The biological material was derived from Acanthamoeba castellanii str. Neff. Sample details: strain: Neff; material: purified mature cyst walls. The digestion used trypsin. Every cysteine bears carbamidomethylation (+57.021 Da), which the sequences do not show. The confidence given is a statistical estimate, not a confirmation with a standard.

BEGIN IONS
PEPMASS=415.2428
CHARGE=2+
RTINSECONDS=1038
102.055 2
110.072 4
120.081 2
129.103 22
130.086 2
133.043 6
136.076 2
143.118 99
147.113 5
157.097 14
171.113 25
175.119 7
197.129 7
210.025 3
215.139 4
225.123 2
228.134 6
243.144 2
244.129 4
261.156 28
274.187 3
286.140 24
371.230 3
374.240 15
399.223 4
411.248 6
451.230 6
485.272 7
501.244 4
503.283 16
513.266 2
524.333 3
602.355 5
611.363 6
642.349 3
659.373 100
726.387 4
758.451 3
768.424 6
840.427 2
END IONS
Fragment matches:
  147.113 y1
  261.156 y2
  374.240 y3
  503.283 y4
  602.355 y5
  659.373 y6
  171.113 b2
  228.134 b3
  129.103 y1-H2O
  130.086 y1-NH3
  243.144 y2-H2O
  244.129 y2-NH3
  485.272 y4-H2O
  642.349 y6-NH3
  143.118 a2
  157.097 internal VG
  286.140 internal GVE
  399.223 internal GVEI
  102.055 immonium E
Peptide matches:
  AVGVEINK: firm, 99%
Calculated monoisotopic mass: 828.4705 Da
Bonds covered: 6 of 7
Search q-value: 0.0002
Protein: Ribosomal protein L21e, putative (ACA1_191170, L8GEP4)
Residues: 20-27
Species: Acanthamoeba castellanii
Measured neutral mass: 828.471 Da
Residues whose order the peaks leave open: A1-V2